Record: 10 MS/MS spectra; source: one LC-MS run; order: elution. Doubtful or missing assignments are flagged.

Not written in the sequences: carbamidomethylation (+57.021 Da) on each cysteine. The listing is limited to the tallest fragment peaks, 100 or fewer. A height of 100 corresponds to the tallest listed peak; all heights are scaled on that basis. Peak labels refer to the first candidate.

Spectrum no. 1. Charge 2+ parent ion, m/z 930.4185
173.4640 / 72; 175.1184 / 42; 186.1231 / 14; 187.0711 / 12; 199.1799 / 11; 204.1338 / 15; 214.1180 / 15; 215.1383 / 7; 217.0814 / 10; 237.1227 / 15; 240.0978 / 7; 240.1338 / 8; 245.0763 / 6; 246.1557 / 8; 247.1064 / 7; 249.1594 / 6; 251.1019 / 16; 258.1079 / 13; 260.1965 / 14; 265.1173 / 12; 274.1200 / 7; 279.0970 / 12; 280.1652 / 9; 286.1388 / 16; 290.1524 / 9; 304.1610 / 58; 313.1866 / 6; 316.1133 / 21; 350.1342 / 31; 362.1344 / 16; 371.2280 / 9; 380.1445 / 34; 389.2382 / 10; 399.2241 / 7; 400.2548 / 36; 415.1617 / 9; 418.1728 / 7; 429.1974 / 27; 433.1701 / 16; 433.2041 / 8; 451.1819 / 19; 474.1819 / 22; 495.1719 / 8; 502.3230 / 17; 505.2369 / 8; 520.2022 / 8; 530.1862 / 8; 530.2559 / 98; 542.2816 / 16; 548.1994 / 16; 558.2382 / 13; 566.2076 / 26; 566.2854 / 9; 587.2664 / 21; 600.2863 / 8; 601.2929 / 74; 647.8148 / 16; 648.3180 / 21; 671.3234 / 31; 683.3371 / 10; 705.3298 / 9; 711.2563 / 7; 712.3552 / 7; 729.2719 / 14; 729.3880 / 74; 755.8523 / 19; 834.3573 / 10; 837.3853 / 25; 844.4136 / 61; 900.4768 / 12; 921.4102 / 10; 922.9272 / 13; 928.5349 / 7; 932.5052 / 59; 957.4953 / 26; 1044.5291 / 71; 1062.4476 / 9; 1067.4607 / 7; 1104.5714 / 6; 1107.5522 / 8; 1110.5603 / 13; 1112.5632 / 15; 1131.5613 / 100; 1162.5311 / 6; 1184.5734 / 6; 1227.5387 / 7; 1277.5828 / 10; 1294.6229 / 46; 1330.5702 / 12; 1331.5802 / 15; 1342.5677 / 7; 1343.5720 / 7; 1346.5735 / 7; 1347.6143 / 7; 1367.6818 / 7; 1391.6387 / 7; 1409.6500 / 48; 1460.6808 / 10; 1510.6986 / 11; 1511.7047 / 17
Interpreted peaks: 175.1184 [y1], 304.1610 [y2], 350.1342 [AYD internal], 433.2041 [y3], 530.2559 [y4], 601.2929 [y5], 712.3552 [y6-NH3], 729.3880 [y6], 834.3573 [b14-H2O²⁺], 844.4136 [y7], 921.4102 [parent-H2O²⁺], 957.4953 [y8], 1330.5702 [b11], 1331.5802 [b11 isotope]
Potential peptides:
  QFMAYDM[+15.9949]IDKAPEER: 75%
  QFM[+15.9949]AYDMIDKAPEER: 25%

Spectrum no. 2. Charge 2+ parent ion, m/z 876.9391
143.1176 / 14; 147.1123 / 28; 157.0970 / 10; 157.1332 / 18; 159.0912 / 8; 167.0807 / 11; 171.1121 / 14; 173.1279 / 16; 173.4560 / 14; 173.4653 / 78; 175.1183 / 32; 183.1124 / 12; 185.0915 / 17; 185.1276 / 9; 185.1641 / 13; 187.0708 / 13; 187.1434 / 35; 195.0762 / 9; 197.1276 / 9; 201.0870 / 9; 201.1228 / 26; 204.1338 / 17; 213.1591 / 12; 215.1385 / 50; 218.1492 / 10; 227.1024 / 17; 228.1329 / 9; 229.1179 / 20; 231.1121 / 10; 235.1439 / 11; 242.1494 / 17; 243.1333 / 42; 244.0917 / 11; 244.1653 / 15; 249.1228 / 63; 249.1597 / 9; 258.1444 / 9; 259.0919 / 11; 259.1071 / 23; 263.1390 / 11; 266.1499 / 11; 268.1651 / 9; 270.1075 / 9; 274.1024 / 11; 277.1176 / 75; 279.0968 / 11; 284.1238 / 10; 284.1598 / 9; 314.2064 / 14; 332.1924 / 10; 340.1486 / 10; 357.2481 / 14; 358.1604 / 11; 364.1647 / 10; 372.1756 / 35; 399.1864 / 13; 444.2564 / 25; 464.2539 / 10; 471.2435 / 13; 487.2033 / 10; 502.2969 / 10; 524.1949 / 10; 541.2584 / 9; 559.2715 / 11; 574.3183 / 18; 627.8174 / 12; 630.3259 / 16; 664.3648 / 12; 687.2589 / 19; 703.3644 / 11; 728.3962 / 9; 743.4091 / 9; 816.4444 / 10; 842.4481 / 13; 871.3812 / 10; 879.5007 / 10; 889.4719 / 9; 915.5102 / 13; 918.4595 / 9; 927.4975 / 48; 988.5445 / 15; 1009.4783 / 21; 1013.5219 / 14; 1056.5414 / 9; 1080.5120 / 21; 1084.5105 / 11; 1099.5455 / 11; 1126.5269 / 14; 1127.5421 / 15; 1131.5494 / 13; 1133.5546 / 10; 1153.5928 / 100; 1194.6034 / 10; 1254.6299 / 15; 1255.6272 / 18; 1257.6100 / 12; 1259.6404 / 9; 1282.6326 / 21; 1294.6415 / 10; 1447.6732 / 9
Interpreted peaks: 175.1183 [y1], 215.1385 [a2], 228.1329 [GGL internal], 243.1333 [b2], 258.1444 [SLG internal], 340.1486 [EEV-H2O internal], 358.1604 [EEV internal], 372.1756 [b3], 464.2539 [y10²⁺], 471.2435 [b4], 487.2033 [EEVE internal], 630.3259 [y7], 743.4091 [y8], 927.4975 [y10], 1056.5414 [y11], 1153.5928 [y12], 1282.6326 [y13]
Potential peptides:
  IEEVEPEPSLGNGGLGR: 99%
Formula: C74H121N21O28; Theoretical neutral mass: 1751.8690 Da; Explained intensity: 25%; Bond coverage: 9 of 16

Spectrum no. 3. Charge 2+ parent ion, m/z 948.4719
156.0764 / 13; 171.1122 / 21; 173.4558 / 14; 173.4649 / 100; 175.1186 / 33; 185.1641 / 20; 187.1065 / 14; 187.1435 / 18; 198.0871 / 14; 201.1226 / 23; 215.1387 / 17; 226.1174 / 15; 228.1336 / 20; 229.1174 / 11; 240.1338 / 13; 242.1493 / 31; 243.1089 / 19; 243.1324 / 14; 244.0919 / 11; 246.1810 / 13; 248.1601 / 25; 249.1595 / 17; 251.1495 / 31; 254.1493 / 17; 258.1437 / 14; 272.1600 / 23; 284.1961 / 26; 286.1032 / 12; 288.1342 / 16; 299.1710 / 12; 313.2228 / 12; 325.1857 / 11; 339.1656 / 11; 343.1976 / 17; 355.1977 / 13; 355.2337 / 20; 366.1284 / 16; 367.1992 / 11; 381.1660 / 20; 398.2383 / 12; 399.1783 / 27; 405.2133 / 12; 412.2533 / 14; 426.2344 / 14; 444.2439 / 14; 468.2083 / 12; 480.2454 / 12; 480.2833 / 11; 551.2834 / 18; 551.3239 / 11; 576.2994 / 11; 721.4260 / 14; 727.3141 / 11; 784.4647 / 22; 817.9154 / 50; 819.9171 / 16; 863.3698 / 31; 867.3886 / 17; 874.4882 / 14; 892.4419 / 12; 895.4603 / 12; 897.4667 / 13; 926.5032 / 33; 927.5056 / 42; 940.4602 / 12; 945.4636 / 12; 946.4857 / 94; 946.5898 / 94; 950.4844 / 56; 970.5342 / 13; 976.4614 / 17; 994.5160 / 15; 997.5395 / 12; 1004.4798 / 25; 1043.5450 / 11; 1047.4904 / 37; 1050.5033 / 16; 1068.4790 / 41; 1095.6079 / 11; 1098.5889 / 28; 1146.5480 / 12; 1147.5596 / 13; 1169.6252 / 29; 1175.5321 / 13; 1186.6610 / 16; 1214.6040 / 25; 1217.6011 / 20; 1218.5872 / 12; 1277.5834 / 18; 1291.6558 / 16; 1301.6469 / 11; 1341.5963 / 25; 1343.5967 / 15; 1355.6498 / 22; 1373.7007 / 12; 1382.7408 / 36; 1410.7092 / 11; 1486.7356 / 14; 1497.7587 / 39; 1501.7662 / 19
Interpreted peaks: 175.1186 [y1], 381.1660 [b3-H2O], 399.1783 [b3], 727.3141 [b7], 784.4647 [y7], 817.9154 [y17²⁺], 970.5342 [y9], 1098.5889 [y11], 1169.6252 [y12], 1382.7408 [y15], 1497.7587 [y16]
Potential peptides:
  NFHN[+0.9840]GGVAGAADITQGLPR: 90%
Formula: C81H126N26O27; Theoretical neutral mass: 1894.9286 Da; Explained intensity: 15%; Bond coverage: 8 of 18

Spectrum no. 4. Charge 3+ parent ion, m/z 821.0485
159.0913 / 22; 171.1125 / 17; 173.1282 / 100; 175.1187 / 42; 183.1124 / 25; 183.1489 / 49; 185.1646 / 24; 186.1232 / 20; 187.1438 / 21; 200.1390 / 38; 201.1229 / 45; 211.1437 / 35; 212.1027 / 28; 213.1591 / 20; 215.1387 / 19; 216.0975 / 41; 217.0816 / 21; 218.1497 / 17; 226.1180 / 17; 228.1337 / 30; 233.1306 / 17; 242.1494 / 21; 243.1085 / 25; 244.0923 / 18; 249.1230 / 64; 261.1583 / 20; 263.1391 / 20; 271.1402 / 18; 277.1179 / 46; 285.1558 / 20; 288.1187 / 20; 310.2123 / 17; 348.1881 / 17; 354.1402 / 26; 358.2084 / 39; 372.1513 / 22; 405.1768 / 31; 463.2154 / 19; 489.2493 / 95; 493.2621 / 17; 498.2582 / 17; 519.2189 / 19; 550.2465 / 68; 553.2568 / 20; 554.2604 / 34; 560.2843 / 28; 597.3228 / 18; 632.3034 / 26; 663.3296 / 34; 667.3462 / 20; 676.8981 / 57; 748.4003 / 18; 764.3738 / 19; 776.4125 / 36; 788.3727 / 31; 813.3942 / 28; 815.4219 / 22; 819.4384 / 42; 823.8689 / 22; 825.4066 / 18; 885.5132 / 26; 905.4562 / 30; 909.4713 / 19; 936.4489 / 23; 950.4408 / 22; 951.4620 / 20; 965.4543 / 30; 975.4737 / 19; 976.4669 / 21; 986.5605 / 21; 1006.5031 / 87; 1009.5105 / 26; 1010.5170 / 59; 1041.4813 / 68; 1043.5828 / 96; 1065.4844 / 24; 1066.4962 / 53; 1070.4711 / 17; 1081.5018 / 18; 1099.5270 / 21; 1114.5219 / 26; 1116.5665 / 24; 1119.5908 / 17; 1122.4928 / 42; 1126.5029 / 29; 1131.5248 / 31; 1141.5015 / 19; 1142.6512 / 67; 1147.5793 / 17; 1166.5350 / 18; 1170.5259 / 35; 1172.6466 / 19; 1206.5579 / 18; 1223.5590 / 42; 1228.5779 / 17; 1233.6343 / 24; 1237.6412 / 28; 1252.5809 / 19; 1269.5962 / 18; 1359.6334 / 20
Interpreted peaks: 211.1437 [b2-NH3], 489.2493 [y4], 560.2843 [y5], 764.3738 [y7], 936.4489 [b8], 950.4408 [y9], 1065.4844 [b9], 1066.4962 [b9 isotope], 1122.4928 [y11], 1166.5350 [b10], 1223.5590 [b11]
Potential peptides:
  KVLEDMGYETGLGDEGGFAPNMK isolated at M+3: 90%
Formula: C106H164N26O37S2; Theoretical neutral mass: 2457.1192 Da; Explained intensity: 13%; Bond coverage: 9 of 22

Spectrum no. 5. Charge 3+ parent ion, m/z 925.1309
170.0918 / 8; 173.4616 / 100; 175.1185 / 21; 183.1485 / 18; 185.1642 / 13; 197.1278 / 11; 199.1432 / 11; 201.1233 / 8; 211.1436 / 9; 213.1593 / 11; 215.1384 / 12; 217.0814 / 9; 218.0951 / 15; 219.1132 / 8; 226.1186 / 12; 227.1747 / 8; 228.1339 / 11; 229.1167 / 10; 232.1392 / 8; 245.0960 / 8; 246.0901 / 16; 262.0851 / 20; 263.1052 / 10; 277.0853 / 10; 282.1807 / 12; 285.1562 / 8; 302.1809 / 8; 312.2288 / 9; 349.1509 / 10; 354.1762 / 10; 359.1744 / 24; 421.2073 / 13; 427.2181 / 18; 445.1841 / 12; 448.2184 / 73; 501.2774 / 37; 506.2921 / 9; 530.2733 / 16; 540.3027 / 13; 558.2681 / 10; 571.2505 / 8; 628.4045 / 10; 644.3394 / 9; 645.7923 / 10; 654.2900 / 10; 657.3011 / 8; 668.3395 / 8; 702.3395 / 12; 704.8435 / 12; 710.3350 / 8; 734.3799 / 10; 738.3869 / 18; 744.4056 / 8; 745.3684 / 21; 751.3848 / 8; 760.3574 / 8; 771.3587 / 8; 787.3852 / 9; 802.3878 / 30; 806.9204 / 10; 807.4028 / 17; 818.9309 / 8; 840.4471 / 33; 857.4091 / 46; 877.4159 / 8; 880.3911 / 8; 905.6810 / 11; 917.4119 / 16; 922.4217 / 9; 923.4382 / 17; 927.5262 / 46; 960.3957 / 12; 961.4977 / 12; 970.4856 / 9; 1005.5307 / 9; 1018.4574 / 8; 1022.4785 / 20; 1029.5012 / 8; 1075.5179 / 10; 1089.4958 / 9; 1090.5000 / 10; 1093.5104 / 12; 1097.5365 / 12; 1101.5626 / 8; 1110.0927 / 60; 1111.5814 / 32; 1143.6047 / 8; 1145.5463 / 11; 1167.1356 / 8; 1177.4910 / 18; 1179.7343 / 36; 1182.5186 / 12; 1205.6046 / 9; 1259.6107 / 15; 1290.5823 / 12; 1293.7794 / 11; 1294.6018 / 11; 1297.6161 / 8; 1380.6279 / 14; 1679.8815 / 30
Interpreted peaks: 175.1185 [y1], 218.0951 [a2], 246.0901 [b2], 359.1744 [b3], 501.2774 [y4], 571.2505 [b6-NH3], 738.3869 [y7-CH4SO], 745.3684 [y6], 802.3878 [y7], 917.4119 [y8]
Potential peptides:
  NMITGAAQMDGAILLVSAPDGPM[+15.9949]PQTR isolated at M+2: 60%
  NMITGAAQM[+15.9949]DGAILLVSAPDGPMPQTR isolated at M+2: 10%

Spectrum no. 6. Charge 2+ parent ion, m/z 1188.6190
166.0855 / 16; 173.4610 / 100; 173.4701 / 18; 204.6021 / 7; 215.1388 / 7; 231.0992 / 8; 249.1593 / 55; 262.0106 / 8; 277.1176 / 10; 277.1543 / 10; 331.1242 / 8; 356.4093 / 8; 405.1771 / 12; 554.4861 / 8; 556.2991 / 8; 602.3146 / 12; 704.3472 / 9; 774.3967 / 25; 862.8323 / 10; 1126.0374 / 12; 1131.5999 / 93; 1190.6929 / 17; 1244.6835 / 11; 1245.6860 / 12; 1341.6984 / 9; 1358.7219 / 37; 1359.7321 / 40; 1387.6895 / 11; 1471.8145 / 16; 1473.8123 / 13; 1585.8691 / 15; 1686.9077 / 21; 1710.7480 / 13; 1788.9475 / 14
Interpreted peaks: none made
Potential peptides: no reliable match

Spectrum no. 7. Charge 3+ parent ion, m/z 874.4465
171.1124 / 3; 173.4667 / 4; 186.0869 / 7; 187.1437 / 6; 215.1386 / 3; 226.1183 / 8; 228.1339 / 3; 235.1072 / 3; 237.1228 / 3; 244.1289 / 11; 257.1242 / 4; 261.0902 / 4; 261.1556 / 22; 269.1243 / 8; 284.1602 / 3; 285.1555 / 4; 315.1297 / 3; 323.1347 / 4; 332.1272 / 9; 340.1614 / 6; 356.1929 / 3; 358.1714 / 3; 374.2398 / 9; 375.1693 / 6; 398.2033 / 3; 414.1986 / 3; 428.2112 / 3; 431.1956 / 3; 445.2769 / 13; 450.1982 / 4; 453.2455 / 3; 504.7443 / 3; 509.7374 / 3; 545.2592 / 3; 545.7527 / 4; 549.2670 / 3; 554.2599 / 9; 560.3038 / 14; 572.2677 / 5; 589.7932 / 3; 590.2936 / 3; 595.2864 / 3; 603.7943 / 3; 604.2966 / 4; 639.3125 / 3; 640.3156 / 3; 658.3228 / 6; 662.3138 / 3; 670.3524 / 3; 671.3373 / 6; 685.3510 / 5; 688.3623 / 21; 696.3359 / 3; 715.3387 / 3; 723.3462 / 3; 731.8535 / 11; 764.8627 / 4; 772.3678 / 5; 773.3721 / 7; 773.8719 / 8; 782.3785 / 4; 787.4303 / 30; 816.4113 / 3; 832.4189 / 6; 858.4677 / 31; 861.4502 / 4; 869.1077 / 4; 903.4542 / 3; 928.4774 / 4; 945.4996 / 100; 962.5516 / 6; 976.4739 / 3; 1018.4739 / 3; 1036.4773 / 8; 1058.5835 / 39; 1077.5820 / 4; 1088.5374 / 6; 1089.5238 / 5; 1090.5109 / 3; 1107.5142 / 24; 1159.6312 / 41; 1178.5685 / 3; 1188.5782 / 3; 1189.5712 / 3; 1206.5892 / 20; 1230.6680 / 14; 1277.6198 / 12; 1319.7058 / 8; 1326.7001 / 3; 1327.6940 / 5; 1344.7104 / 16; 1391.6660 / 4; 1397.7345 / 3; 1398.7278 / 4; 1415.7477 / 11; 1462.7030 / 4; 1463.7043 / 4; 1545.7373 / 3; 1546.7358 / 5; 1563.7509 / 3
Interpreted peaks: none made
Potential peptides: no reliable match

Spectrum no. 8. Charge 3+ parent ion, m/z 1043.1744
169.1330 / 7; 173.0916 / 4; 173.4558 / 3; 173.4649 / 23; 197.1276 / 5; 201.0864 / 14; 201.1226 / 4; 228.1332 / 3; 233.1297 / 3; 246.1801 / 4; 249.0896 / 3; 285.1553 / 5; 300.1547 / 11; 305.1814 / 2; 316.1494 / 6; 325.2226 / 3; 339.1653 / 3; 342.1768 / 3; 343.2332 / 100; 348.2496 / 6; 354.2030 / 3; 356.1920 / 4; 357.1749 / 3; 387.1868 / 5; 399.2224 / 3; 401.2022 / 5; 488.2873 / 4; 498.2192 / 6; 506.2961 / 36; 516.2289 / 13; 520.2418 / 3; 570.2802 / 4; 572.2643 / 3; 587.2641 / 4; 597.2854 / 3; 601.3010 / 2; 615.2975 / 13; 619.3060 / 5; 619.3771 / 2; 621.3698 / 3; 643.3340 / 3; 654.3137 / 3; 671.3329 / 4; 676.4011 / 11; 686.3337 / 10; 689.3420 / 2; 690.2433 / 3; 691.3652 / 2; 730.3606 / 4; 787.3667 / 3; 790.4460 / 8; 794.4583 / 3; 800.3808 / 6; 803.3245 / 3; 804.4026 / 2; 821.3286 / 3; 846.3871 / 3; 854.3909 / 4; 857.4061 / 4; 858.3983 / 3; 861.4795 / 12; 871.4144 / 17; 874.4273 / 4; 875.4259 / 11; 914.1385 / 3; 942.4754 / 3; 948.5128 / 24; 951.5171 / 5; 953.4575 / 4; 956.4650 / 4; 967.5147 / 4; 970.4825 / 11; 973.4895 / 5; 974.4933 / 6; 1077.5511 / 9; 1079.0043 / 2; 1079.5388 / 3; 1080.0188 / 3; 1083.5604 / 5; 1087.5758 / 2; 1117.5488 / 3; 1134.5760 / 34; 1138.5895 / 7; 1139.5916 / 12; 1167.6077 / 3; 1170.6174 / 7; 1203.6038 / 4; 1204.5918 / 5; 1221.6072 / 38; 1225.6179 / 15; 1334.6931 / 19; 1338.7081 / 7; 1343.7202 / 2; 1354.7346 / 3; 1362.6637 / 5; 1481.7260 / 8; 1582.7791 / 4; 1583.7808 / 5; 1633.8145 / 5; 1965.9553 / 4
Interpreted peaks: 169.1330 [PV-CO internal], 173.0916 [a2], 197.1276 [PV internal], 201.0864 [b2], 201.1226 [VT internal], 246.1801 [y2], 249.0896 [TM[+15.9949] internal], 285.1553 [VAN internal], 300.1547 [b3], 316.1494 [VTD internal], 325.2226 [y3-H2O], 343.2332 [y3], 356.1920 [VANA internal], 387.1868 [TDVA internal], 399.2224 [AVLD internal], 401.2022 [b4], 488.2873 [y4-H2O], 498.2192 [b5-H2O], 506.2961 [y4], 516.2289 [b5], 597.2854 [b6-H2O], 615.2975 [b6], 619.3771 [y5], 676.4011 [y6], 686.3337 [b7], 790.4460 [y7], 800.3808 [b8], 854.3909 [b9-NH3], 861.4795 [y8], 871.4144 [b9], 948.5128 [y9], 953.4575 [b10-NH3], 970.4825 [b10], 1077.5511 [y10], 1083.5604 [b11], 1117.5488 [y11-NH3], 1134.5760 [y11], 1203.6038 [y12-H2O], 1204.5918 [y12-NH3], 1221.6072 [y12], 1334.6931 [y13], 1362.6637 [y27²⁺], 1481.7260 [y14], 1582.7791 [y15], 1583.7808 [y15 isotope]
Potential peptides:
  AEVTDVANAVLDGTDATM[+15.9949]LSGESANGLYPVK isolated at M+3: 99%
Formula: C132H214N34O51S; Theoretical neutral mass: 3123.4918 Da; Explained intensity: 68%; Bond coverage: 24 of 30

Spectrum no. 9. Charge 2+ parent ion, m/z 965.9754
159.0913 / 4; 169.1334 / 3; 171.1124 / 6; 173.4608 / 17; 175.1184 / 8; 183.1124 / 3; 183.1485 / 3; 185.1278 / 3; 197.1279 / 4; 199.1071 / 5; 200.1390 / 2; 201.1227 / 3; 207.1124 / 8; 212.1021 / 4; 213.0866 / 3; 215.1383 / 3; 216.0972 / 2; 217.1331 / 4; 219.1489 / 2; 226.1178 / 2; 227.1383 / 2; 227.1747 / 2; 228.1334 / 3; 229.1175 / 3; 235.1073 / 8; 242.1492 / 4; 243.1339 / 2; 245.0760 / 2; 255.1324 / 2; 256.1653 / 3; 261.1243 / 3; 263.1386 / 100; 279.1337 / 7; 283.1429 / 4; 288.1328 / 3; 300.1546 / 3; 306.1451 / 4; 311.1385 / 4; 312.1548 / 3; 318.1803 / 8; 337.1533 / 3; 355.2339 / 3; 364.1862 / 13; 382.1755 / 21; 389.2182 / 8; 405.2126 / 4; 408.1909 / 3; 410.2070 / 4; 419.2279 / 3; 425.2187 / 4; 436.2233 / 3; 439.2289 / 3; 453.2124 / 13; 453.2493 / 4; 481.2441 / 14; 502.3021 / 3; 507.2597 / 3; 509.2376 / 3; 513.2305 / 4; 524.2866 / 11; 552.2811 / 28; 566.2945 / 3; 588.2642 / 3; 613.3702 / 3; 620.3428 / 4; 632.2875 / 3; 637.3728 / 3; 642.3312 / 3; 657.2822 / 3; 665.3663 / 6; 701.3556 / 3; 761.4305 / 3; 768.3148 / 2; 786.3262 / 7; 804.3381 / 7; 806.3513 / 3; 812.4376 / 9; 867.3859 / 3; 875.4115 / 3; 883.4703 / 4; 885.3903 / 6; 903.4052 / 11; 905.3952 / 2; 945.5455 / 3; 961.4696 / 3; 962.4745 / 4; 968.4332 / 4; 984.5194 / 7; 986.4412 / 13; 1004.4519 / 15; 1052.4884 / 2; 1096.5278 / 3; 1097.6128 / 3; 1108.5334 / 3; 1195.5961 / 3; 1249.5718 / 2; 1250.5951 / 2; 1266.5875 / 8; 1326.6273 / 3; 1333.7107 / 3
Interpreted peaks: 207.1124 [a2], 216.0972 [GTG internal], 235.1073 [b2], 263.1386 [y2], 318.1803 [FVA internal], 364.1862 [y3], 382.1755 [b3], 410.2070 [YFV internal], 453.2493 [a4], 481.2441 [b4], 524.2866 [a5], 552.2811 [b5], 637.3728 [a6], 665.3663 [b6], 1195.5961 [b12], 1266.5875 [y13]
Potential peptides:
  AYFVAIPTSSGTGSEVTPF: 90%
Formula: C89H131N19O29; Theoretical neutral mass: 1929.9360 Da; Explained intensity: 41%; Bond coverage: 8 of 18

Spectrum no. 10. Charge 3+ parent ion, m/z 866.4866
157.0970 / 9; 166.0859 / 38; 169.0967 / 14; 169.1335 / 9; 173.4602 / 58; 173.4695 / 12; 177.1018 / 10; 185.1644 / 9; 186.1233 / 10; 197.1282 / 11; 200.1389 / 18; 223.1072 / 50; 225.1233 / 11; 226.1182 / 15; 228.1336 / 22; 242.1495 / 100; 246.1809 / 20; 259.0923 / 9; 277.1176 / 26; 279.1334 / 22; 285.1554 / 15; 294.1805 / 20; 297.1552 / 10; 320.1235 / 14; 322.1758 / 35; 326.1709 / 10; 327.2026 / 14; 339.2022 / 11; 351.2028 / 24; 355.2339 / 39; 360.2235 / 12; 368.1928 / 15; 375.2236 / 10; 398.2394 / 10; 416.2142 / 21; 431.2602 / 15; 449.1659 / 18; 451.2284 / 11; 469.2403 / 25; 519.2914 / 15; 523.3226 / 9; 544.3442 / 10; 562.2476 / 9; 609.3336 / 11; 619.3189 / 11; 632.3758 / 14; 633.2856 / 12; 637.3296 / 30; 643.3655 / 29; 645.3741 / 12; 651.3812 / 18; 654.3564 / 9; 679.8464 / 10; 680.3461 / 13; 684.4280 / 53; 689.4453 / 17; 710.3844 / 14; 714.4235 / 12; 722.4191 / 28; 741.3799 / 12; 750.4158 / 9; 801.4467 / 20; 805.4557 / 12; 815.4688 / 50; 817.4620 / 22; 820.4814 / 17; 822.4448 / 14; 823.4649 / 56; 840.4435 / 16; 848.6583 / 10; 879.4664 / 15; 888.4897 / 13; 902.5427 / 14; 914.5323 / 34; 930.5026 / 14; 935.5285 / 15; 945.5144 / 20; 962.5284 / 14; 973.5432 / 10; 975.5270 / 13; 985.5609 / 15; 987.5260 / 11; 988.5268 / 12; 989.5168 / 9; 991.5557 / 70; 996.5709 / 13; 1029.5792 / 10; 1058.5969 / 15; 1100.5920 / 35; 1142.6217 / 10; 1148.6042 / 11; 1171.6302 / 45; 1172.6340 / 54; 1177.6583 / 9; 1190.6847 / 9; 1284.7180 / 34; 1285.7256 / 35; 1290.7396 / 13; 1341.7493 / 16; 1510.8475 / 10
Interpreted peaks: 166.0859 [y1], 223.1072 [y2], 225.1233 [b2-NH3], 226.1182 [PAG internal], 242.1495 [b2], 285.1554 [GIN internal], 294.1805 [PPV internal], 297.1552 [PAGA internal], 322.1758 [y3], 327.2026 [NIV internal], 339.2022 [QIP internal], 351.2028 [PPVG internal], 355.2339 [b3], 368.1928 [PAGAA internal], 398.2394 [GINI internal], 469.2403 [PAGAAT internal], 519.2914 [PAPPVG internal], 523.3226 [b5], 651.3812 [b7], 722.4191 [b8], 805.4557 [b9-H2O], 823.4649 [b9], 973.5432 [b11-H2O], 975.5270 [y10], 991.5557 [b11], 1142.6217 [y12-NH3], 1284.7180 [b14], 1285.7256 [b14 isotope], 1341.7493 [b15]
Potential peptides:
  LQIPAGAATPAPPVGPALGQAGINIVGF: 90%
Formula: C120H193N31O33; Theoretical neutral mass: 2596.4377 Da; Explained intensity: 38%; Bond coverage: 13 of 27

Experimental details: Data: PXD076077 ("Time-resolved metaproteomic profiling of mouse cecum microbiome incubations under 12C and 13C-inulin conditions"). Digested with trypsin. Recorded with HCD fragmentation (instrument: Orbitrap Fusion).